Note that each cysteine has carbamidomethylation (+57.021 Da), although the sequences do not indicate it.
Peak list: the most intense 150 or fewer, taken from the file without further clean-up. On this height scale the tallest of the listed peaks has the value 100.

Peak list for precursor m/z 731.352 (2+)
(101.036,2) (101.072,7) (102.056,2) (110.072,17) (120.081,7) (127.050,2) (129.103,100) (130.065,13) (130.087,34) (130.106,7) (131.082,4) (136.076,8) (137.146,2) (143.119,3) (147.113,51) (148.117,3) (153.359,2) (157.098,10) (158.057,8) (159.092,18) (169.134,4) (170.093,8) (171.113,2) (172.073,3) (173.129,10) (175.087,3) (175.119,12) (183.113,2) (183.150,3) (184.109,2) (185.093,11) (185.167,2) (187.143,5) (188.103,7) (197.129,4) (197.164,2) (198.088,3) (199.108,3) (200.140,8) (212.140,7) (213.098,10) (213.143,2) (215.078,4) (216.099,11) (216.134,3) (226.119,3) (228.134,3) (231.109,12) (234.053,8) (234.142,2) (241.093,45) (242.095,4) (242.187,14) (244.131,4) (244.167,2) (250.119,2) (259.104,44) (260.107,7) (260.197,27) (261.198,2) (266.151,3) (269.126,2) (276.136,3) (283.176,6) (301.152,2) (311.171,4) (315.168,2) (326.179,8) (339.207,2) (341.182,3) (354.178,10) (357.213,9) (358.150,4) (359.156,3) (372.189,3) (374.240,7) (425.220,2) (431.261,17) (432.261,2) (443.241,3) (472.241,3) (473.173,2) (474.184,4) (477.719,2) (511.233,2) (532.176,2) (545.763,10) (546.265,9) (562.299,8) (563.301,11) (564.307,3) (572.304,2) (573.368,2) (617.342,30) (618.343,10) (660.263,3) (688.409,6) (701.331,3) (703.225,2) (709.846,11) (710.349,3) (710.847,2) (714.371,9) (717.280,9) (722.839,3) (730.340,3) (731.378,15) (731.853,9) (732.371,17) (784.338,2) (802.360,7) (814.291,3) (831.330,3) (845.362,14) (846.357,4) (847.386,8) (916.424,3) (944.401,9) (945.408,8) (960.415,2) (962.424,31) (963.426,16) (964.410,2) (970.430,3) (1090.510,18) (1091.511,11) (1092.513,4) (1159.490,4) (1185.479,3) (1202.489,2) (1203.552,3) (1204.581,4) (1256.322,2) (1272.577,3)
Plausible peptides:
- [Carbamyl]-GGTLKDDDWGNIK | confident
Calculated mass: 1460.6896 Da; Matched intensity: 59%; Bonds covered: 10 of 12; Source protein: Ubiquitin carboxyl-terminal hydrolase 14 (USP14, P54578); Protein positions: 50-62; Measured neutral mass: 1460.689 Da; Residues the ladder does not order: none
Interpreted peaks: 101.036 b1; 129.103 y1-18; 130.087 y1-17; 130.106 y1-18 13C; 147.113 y1; 148.117 y1 13C; 158.057 b2; 159.092 imm(W); 172.073 internal GN; 200.140 internal NI-28; 216.134 internal KD-28; 228.134 internal NI; 231.109 a3; 241.093 b3-18; 242.095 b3-18 13C; 242.187 y2-18; 244.131 internal KD; 259.104 b3; 260.107 b3 13C; 260.197 y2; 261.198 y2 13C; 354.178 b4-18; 357.213 y3-17; 358.150 internal WGN; 359.156 internal KDD; 372.189 b4; 374.240 y3; 431.261 y4; 432.261 y4 13C; 472.241 internal LKDD; 474.184 internal KDDD; 545.763 y9^2; 546.265 y9^2 13C; 617.342 y5; 618.343 y5 13C; 722.839 precursor-17^2; 845.362 b8; 846.357 b8 13C; 962.424 y8; 963.426 y8 13C; 1090.510 y9; 1091.511 y9 13C; 1092.513 y9 13C2; 1185.479 b11-17

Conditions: The analysed material came from Homo sapiens. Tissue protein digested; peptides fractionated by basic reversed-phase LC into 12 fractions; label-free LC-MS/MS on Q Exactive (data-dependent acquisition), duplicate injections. Recorded for this sample: material: lung tissue; clinical group: adjacent non-tumor lung; method: label-free LC-MS/MS, Q Exactive, basic reversed-phase fractionation; fraction: bRPLC fraction 03. Proteins were subjected to digestion with trypsin. Fragmentation was done with HCD.